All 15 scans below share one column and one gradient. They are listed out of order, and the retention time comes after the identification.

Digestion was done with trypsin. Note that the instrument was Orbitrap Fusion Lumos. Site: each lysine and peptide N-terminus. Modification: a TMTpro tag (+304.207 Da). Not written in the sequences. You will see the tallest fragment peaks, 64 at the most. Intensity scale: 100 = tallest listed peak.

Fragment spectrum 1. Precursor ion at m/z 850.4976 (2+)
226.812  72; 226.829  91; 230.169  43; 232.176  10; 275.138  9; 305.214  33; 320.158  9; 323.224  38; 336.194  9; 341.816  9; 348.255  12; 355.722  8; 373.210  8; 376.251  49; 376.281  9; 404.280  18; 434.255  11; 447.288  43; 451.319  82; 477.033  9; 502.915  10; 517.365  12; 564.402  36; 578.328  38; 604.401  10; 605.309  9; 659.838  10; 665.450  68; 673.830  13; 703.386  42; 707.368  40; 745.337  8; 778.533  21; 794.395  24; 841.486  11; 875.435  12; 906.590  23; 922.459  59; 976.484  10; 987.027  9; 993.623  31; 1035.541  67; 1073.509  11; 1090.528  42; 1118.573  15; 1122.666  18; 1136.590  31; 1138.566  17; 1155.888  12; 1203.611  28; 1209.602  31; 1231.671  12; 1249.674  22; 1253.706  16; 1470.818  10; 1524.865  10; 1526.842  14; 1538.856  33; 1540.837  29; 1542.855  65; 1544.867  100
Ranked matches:
1. AAMESGAITLK (prob. 0.99)
Marked peaks: y1 = 451.319 | y2 = 564.402 | y3 = 665.450 | y4 = 778.533 | y6 = 906.590 | y7 = 993.623 | y8 = 1122.666 | y9 = 1253.706 | b1 = 376.251 | b2 = 447.288 | b3 = 578.328 | b4 = 707.368 | b5 = 794.395 | b7 = 922.459 | b8 = 1035.541 | b9 = 1136.590 | b10 = 1249.674 | b9-H2O = 1118.573 | b10-H2O = 1231.671 | a1 = 348.255 | prec-H2O++ = 841.486 | intact tag = 305.214
Retention time: 64.9 min

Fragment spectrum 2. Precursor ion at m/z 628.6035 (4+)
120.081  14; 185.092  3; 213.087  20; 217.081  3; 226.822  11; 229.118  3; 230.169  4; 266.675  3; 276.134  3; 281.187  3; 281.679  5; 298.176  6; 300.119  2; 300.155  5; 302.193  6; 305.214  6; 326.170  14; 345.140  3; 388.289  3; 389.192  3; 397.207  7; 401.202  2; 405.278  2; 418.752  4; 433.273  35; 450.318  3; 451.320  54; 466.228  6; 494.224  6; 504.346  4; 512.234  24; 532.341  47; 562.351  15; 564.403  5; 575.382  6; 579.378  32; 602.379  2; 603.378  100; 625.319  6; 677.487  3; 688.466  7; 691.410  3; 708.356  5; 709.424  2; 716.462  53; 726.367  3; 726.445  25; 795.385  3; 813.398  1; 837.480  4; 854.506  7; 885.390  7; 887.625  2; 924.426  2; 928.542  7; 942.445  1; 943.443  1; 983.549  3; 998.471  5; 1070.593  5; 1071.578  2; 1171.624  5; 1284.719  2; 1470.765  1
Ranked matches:
1. QVAIPDIADLTSEQFQK (prob. 0.99)
Marked peaks: y1 = 451.320 | y2 = 579.378 | y3 = 726.445 | y4 = 854.506 | y5 = 983.549 | y7 = 1171.624 | y8 = 1284.719 | y10 = 1470.765 | b1 = 433.273 | b2 = 532.341 | b3 = 603.378 | b4 = 716.462 | b6 = 928.542 | y2-NH3 = 562.351 | y2-NH3++ = 281.679 | y3-NH3 = 709.424 | y4-NH3 = 837.480 | a1 = 405.278 | a2 = 504.346 | a3 = 575.382 | a4 = 688.466 | internal PD-CO = 185.092 | internal PD = 213.087 | internal SE = 217.081 | internal DI = 229.118 | internal QF = 276.134 | internal DIA = 300.155 | internal IPD = 326.170 | internal SEQ = 345.140 | internal AIPD = 397.207 | internal ADLT = 401.202 | internal PDIAD = 512.234 | internal PDIADL = 625.319 | immonium F = 120.081 | intact tag = 305.214
Retention time: 86.0 min

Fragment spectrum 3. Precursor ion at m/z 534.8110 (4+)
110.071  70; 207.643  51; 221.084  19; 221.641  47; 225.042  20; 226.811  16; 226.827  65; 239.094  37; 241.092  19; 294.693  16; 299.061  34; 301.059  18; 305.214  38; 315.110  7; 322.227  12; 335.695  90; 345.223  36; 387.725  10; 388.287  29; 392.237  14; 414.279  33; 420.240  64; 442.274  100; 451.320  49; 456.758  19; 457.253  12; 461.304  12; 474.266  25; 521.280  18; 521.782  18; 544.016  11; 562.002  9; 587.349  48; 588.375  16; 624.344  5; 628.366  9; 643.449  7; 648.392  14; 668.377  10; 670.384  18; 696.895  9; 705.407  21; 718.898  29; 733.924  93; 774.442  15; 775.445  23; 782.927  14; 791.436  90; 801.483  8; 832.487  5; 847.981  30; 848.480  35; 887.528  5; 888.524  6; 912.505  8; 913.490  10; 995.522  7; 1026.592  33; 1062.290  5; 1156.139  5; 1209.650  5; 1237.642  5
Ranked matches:
1. HLDGNIRPQTILELGR (prob. 0.99)
Marked peaks: y3 = 345.223 | y4 = 474.266 | y5 = 587.349 | y7 = 801.483 | y9 = 1026.592 | y11++ = 648.392 | y12++ = 705.407 | y13++ = 733.924 | y14++ = 791.436 | y15++ = 847.981 | b1 = 442.274 | b1++ = 221.641 | b3 = 670.384 | b3++ = 335.695 | b9++ = 668.377 | b10++ = 718.898 | b11++ = 775.445 | y7-H2O++ = 392.237 | y8-NH3 = 912.505 | y8-NH3++ = 456.758 | y12-NH3++ = 696.895 | y14-NH3++ = 782.927 | a1 = 414.279 | immonium H = 110.071 | intact tag = 305.214 | y15++ M+1 = 848.480
Retention time: 68.5 min

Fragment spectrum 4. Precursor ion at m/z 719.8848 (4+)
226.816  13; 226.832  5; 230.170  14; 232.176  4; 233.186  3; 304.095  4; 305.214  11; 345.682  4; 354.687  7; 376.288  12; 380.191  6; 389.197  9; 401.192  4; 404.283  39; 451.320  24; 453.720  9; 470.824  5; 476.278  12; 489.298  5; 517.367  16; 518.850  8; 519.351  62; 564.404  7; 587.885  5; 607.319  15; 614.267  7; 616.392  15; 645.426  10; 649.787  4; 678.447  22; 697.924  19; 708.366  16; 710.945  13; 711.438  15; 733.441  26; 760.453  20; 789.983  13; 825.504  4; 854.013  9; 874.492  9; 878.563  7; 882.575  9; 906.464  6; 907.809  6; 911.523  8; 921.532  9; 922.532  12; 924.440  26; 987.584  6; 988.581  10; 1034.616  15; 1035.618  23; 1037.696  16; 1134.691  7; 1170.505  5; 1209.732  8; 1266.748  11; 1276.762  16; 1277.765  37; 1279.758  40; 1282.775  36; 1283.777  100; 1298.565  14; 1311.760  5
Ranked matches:
1. GNMTSEMDGAIAYGHPGKK (prob. 0.99)
Marked peaks: y1 = 451.320 | y3++ = 470.824 | y4 = 1037.696 | y4++ = 519.351 | y5++ = 587.885 | y6++ = 616.392 | y7++ = 697.924 | y8++ = 733.441 | y8+++ = 489.298 | y9++ = 789.983 | y10++ = 825.504 | y11++ = 854.013 | y12++ = 911.523 | b2 = 476.278 | b3 = 607.319 | b4 = 708.366 | b6 = 924.440 | b8 = 1170.505 | b10 = 1298.565 | internal MDG = 304.095 | intact tag = 305.214
Further peaks fit a co-eluting peptide: VIQDNLK (2+), giving b2 = 517.367 | y2 = 564.404 | b3 = 645.426 | y3 = 678.447 | b4 = 760.453 | b5 = 874.492 | y5 = 921.532 | b6 = 987.584 | y6 = 1034.616
Retention time: 58.4 min

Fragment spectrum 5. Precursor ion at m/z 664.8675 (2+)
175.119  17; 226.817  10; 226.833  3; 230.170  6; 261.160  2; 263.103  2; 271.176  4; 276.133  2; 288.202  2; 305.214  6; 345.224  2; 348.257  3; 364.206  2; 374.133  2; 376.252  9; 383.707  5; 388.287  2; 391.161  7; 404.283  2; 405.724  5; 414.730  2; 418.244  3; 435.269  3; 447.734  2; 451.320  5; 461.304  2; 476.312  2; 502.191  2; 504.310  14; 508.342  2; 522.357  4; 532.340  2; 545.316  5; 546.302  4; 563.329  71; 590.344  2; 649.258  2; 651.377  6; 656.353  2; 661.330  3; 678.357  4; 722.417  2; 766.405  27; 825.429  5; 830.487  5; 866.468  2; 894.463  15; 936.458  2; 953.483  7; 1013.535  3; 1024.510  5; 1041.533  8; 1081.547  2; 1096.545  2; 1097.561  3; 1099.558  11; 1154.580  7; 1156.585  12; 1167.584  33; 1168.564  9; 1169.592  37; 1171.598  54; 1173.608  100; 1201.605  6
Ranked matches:
1. AQFDQFLR (prob. 0.99)
Marked peaks: y1 = 175.119 | y2 = 288.202 | y3 = 435.269 | y4 = 563.329 | y5 = 678.357 | y6 = 825.429 | y7 = 953.483 | b1 = 376.252 | b2 = 504.310 | b3 = 651.377 | b4 = 766.405 | b5 = 894.463 | b6 = 1041.533 | y2-NH3 = 271.176 | y3-NH3 = 418.244 | y4-H2O = 545.316 | y4-NH3 = 546.302 | y5-NH3 = 661.330 | y7-NH3 = 936.458 | b6-NH3 = 1024.510 | a1 = 348.257 | a2 = 476.312 | a5 = 866.468 | a6 = 1013.535 | prec-NH3++ = 656.353 | internal QFD = 391.161 | intact tag = 305.214
Retention time: 70.5 min

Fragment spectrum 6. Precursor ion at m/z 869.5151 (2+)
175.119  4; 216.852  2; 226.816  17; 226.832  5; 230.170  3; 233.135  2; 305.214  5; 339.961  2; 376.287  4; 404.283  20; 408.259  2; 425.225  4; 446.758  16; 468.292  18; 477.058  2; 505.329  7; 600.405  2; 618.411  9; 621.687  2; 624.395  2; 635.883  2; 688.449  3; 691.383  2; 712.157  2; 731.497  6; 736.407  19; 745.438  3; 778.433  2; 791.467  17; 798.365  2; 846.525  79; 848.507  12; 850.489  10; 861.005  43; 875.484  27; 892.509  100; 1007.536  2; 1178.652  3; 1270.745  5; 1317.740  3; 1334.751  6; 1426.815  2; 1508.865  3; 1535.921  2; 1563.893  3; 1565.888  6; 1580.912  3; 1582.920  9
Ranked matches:
1. VTIIDPNGRPPVR (prob. 0.99)
Marked peaks: y1 = 175.119 | y4 = 468.292 | y5 = 624.395 | y8 = 892.509 | y8++ = 446.758 | y9 = 1007.536 | y12 = 1334.751 | b1 = 404.283 | b2 = 505.329 | b3 = 618.411 | b4 = 731.497 | b5 = 846.525 | b9 = 1270.745 | y7-NH3 = 778.433 | y8-NH3 = 875.484 | b3-H2O = 600.405 | a1 = 376.287 | prec-NH3++ = 861.005 | internal PNGR = 425.225 | intact tag = 305.214
Retention time: 57.1 min

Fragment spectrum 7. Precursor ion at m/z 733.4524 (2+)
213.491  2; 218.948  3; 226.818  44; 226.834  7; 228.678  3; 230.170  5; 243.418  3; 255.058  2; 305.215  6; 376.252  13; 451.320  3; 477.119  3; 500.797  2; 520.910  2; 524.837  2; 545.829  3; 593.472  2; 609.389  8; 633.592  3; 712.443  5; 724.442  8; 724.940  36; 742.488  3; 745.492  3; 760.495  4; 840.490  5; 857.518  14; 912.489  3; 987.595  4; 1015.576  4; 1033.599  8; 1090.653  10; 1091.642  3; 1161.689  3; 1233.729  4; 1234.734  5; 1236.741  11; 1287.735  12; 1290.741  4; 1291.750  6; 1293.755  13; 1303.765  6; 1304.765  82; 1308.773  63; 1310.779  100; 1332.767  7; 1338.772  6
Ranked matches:
1. APLRDSAK (prob. 0.85)
Marked peaks: y1 = 451.320 | y3 = 609.389 | y7 = 1090.653 | y7++ = 545.829 | b1 = 376.252 | b4 = 742.488 | b5 = 857.518 | b7 = 1015.576 | b5-NH3 = 840.490 | a7 = 987.595 | prec-H2O++ = 724.442 | prec-NH3++ = 724.940 | intact tag = 305.215
Retention time: 39.6 min

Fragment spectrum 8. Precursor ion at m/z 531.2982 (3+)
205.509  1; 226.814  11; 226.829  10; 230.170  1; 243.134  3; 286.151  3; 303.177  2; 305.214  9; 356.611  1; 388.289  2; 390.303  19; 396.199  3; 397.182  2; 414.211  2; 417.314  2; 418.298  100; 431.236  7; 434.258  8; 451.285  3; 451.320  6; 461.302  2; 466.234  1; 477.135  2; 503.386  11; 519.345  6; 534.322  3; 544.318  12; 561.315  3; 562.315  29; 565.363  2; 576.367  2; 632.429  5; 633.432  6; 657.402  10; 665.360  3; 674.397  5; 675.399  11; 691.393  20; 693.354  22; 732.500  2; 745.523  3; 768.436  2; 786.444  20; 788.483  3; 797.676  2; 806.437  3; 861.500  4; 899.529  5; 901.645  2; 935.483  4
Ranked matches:
1. EQMLELLQQR (prob. 0.99)
Marked peaks: y2 = 303.177 | y3 = 431.236 | y4 = 544.318 | y5 = 657.402 | y6 = 786.444 | y7 = 899.529 | b1 = 434.258 | b2 = 562.315 | b3 = 693.354 | b4 = 806.437 | b5 = 935.483 | y2-NH3 = 286.151 | y3-NH3 = 414.211 | y6-H2O = 768.436 | a2 = 534.322 | a3 = 665.360 | intact tag = 305.214
Retention time: 78.8 min

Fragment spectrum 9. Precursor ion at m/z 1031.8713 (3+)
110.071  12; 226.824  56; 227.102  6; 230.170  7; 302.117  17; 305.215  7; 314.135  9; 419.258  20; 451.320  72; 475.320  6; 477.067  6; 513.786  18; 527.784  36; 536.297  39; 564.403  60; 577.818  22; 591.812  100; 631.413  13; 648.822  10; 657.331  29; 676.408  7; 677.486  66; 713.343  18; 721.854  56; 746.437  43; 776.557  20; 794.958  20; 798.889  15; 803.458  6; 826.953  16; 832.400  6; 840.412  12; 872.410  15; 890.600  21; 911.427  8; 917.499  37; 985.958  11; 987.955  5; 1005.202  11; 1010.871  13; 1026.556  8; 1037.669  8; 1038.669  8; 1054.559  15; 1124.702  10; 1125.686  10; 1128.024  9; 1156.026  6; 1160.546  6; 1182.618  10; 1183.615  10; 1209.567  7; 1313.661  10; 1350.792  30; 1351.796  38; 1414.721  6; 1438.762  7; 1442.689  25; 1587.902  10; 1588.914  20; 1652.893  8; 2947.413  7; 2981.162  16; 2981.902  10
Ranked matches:
1. NIVDGNHQMEPGM[+15.9949]PESFNVLLK (prob. 0.99)
Marked peaks: y1 = 451.320 | y2 = 564.403 | y3 = 677.486 | y4 = 776.557 | y5 = 890.600 | y6 = 1037.669 | y7 = 1124.702 | y9 = 1350.792 | b1 = 419.258 | b3 = 631.413 | b4 = 746.437 | b5 = 803.458 | b6 = 917.499 | b7 = 1054.559 | b7++ = 527.784 | b8 = 1182.618 | b8++ = 591.812 | b9 = 1313.661 | b9++ = 657.331 | b10 = 1442.689 | b10++ = 721.854 | b12++ = 798.889 | b13++ = 872.410 | y12-CH4SO = 1587.902 | b9-NH3++ = 648.822 | b10-NH3++ = 713.343 | internal EP = 227.102 | internal PGM[+15.9949] = 302.117 | internal PES = 314.135 | immonium H = 110.071 | intact tag = 305.215 | y6 M+1 = 1038.669 | b8 M+1 = 1183.615 | y9 M+1 = 1351.796
Retention time: 78.0 min

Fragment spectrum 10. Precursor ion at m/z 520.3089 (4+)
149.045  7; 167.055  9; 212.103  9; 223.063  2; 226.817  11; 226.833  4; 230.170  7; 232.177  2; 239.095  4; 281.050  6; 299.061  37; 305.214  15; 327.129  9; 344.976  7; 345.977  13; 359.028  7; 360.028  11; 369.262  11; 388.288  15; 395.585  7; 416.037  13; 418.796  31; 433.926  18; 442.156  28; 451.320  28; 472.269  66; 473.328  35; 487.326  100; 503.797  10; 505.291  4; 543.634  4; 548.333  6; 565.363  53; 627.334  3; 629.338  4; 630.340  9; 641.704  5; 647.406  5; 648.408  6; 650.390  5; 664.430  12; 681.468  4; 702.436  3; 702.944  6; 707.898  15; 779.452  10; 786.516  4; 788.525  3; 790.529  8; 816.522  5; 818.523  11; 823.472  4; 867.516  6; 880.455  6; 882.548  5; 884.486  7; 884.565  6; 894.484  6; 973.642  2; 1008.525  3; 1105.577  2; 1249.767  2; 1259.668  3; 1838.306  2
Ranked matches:
1. KVHPNDDVNK (prob. 0.99)
Marked peaks: y1 = 451.320 | y2 = 565.363 | y3 = 664.430 | y4 = 779.452 | y5 = 894.484 | y6 = 1008.525 | y7 = 1105.577 | b1++ = 369.262 | b2++ = 418.796 | b3 = 973.642 | b3++ = 487.326 | b5+++ = 395.585 | b6++ = 650.390 | b6+++ = 433.926 | b7++ = 707.898 | b7+++ = 472.269 | b8+++ = 505.291 | y2-NH3 = 548.333 | y3-NH3 = 647.406 | internal PN = 212.103 | internal PND = 327.129 | internal PNDD = 442.156 | intact tag = 305.214
Retention time: 38.4 min

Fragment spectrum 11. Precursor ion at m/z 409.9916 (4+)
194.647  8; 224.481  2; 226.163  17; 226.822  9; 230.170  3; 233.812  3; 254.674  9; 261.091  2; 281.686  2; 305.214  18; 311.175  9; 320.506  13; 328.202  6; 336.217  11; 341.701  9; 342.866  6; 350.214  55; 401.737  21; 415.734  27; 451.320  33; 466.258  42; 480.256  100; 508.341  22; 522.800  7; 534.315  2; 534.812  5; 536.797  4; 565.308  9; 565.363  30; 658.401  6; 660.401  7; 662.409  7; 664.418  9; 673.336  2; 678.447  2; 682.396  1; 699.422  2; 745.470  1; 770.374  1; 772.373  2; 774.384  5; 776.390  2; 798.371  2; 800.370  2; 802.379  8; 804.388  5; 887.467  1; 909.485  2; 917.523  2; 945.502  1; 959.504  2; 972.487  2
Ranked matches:
1. RTHMELGGK (prob. 0.99)
Marked peaks: y1 = 451.320 | y1++ = 226.163 | y2 = 508.341 | y2++ = 254.674 | y3 = 565.363 | y4 = 678.447 | b2++ = 281.686 | b3 = 699.422 | b3++ = 350.214 | b3+++ = 233.812 | b4++ = 415.734 | b5 = 959.504 | b5++ = 480.256 | b5+++ = 320.506 | b6++ = 536.797 | b7++ = 565.308 | b3-NH3 = 682.396 | b3-NH3++ = 341.701 | internal ME = 261.091 | intact tag = 305.214
Retention time: 38.5 min

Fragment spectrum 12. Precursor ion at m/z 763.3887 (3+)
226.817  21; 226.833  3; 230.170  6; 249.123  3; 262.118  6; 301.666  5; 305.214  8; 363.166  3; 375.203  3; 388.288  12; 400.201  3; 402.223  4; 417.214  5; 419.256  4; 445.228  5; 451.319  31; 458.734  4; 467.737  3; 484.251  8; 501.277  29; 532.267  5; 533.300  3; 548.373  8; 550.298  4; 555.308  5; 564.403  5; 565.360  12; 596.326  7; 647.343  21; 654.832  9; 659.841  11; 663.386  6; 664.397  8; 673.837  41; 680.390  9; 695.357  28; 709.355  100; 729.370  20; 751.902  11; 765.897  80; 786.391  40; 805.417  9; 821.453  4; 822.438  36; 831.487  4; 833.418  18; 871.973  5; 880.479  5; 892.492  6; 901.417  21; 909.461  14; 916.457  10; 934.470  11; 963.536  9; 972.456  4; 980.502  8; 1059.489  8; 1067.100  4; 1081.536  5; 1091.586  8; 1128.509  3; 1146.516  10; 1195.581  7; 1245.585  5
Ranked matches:
1. NNNWTFNLANDDNK (prob. 0.99)
Marked peaks: y1 = 451.319 | y2 = 565.360 | y3 = 680.390 | y5 = 909.461 | y6 = 980.502 | b1 = 419.256 | b2 = 533.300 | b3 = 647.343 | b4 = 833.418 | b5 = 934.470 | b6 = 1081.536 | b7 = 1195.581 | b5-H2O = 916.457 | intact tag = 305.214
Retention time: 71.2 min

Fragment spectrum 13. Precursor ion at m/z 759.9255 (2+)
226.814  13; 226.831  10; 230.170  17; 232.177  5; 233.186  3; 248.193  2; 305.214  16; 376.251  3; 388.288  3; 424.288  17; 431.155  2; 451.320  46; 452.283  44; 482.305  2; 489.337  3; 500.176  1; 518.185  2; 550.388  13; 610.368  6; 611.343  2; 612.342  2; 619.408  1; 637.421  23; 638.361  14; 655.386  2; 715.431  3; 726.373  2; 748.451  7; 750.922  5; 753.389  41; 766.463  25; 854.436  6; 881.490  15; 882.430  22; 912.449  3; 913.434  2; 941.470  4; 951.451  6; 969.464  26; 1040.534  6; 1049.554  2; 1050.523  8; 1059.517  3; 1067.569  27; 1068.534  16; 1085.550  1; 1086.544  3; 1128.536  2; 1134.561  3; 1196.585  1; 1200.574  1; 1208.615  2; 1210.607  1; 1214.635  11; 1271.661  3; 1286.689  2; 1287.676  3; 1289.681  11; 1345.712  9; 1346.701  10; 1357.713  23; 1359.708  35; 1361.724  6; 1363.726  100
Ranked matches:
1. FWDESVK (prob. 0.99)
Marked peaks: y1 = 451.320 | y2 = 550.388 | y3 = 637.421 | y4 = 766.463 | y5 = 881.490 | y6 = 1067.569 | b1 = 452.283 | b2 = 638.361 | b3 = 753.389 | b4 = 882.430 | b5 = 969.464 | b6 = 1068.534 | y3-H2O = 619.408 | y4-H2O = 748.451 | y6-H2O = 1049.554 | b5-H2O = 951.451 | b6-H2O = 1050.523 | a1 = 424.288 | a2 = 610.368 | a4 = 854.436 | a5 = 941.470 | a6 = 1040.534 | prec-H2O++ = 750.922 | internal WDE = 431.155 | internal WDES = 518.185 | intact tag = 305.214
Retention time: 72.2 min

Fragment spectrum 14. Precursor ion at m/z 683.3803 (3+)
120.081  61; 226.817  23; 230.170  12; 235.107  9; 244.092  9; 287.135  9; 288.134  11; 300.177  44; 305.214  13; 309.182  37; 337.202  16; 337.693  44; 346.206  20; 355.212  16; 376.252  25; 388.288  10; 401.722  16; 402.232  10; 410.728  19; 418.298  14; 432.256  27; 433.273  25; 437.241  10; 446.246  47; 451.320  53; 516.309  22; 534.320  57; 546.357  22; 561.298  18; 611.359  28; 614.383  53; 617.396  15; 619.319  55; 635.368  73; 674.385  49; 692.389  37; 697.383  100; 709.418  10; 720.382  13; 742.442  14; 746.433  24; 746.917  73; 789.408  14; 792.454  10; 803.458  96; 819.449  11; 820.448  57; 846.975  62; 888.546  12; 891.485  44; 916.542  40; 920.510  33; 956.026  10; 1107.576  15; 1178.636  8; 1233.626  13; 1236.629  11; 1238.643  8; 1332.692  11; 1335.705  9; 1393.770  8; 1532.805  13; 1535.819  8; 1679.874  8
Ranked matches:
1. LQAEGLFDQQYK (prob. 0.99)
Marked peaks: y1 = 451.320 | y2 = 614.383 | y3 = 742.442 | b1 = 418.298 | b2 = 546.357 | b3 = 617.396 | b4 = 746.433 | b5 = 803.458 | b6 = 916.542 | b8 = 1178.636 | a6 = 888.546 | immonium F = 120.081 | intact tag = 305.214
Further peaks fit a co-eluting peptide: AGTTGQAFSLVGDKDIESLGR (4+), giving y4 = 432.256 | b2 = 433.273 | b3 = 534.320 | y5 = 561.298 | b4 = 635.368 | y6 = 674.385 | b5 = 692.389 | y7 = 789.408 | b6 = 820.448 | b7 = 891.485
Retention time: 74.8 min

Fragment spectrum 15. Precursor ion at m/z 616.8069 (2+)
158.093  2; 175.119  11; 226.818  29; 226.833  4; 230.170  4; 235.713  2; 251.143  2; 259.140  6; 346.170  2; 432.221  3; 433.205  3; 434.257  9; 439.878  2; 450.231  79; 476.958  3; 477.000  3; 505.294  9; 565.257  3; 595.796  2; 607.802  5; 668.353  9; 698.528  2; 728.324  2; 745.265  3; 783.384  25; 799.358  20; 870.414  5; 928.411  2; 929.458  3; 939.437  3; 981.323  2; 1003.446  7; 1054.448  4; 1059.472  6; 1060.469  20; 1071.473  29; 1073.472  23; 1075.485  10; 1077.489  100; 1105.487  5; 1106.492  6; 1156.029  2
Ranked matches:
1. EAYDSSTR (prob. 0.99)
Marked peaks: y1 = 175.119 | y4 = 450.231 | y5 = 565.257 | y6 = 728.324 | y7 = 799.358 | b1 = 434.257 | b2 = 505.294 | b3 = 668.353 | b4 = 783.384 | b5 = 870.414 | y1-NH3 = 158.093 | y2-NH3 = 259.140 | y3-NH3 = 346.170 | y4-H2O = 432.221 | y4-NH3 = 433.205 | b6-H2O = 939.437 | prec-H2O++ = 607.802
Retention time: 27.3 min